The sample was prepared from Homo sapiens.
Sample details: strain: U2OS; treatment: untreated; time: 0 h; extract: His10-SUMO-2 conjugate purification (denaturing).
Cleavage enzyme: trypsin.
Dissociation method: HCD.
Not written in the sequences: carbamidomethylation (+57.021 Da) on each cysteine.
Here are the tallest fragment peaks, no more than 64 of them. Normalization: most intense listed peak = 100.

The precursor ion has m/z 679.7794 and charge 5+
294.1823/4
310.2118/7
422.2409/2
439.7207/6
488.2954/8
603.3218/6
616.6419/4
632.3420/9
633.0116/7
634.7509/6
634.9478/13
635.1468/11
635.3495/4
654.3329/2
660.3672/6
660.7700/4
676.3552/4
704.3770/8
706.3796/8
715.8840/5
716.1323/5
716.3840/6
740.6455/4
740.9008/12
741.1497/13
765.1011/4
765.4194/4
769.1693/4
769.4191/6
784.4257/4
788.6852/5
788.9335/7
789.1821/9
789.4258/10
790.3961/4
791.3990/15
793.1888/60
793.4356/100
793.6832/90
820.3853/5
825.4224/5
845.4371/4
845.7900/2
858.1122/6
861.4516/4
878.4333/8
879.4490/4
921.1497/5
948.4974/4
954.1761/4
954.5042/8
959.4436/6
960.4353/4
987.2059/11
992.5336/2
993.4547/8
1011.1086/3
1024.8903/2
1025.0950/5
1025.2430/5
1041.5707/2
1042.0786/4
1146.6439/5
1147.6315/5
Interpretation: PKPLVVQVPTFARRSNVLTGLQDSSTDNRAK
Reliability: probable, 90%
Could also be: none in contention
PTMs: none; Elemental formula: C147H248N46O46; Theoretical neutral mass: 3393.8481 Da; Precursor error: +3.7 ppm; Intensity explained: 22%; Bond coverage: 13 of 30; Taxon: Homo sapiens; Neutral mass: 3393.861 Da; Order not fixed by the main ion series: Q7-V8, P9-Q22, N28-K31
Peak labels:
y(8)(2+): 439.7207
y(4): 488.2954
y(5): 603.3218
y(29)(5+): 634.7509
y(29)(5+) M+1: 634.9478
y(29)(5+) M+2: 635.1468
y(29)(5+) M+3: 635.3495
y(30)(5+): 660.3672
y(6): 704.3770
y(7): 791.3990
y(23)(3+): 845.4371
y(8): 878.4333
y(25)(3+): 921.1497
y(26)(3+): 954.1761
y(26)(3+) M+1: 954.5042
y(27)(3+): 987.2059
y(9): 993.4547
y(28)(3+): 1024.8903